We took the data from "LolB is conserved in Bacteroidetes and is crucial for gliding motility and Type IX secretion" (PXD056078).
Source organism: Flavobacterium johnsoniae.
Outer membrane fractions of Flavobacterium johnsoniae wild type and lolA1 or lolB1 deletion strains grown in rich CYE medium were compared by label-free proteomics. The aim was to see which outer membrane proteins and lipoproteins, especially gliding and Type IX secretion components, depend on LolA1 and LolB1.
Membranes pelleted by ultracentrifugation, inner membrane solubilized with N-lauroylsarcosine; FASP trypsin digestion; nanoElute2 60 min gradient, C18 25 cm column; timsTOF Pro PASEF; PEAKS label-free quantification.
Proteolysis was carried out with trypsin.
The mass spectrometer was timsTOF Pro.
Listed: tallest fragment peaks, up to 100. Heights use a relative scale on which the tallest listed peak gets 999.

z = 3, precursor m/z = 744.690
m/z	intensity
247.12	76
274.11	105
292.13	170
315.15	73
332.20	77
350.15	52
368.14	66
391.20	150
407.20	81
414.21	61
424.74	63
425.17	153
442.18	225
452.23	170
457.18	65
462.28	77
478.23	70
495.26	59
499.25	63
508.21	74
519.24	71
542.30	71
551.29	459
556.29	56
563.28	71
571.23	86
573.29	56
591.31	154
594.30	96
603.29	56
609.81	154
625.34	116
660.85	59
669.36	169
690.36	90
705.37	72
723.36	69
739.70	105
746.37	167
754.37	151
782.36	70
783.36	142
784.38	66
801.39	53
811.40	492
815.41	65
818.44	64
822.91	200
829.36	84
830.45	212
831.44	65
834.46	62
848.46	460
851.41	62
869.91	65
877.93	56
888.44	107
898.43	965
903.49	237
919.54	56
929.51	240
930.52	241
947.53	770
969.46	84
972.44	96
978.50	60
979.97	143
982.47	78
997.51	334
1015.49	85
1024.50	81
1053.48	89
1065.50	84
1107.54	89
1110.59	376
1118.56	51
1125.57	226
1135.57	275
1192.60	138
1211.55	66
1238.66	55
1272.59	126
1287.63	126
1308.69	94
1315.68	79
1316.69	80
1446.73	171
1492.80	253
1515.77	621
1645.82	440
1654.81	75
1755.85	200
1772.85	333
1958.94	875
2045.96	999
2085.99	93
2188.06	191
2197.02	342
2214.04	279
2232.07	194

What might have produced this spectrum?
WSWQEAEVTTYKEVYANK
Est. probability: 99%
Other possibilities: none in contention

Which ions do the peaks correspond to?
332.20 (y3), 478.23 (y4-17), 495.26 (y4), 499.25 (y8-17(2+)), 571.23 (b4-17), 705.37 (y6-18), 723.36 (y6), 822.91 (y14(2+)), 877.93 (y15-18(2+)), 979.97 (y16(2+)), 997.51 (y8-17), 1315.68 (y11), 1316.69 (y11 M+1), 1515.77 (y13), 1755.85 (y15-17), 1772.85 (y15), 1958.94 (y16), 2045.96 (y17), 2085.99 (b17)

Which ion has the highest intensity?
The peak at m/z 2045.96 comes from y17, that is, the last 17 residues (SWQEAEVTTYKEVYANK), charge 1+.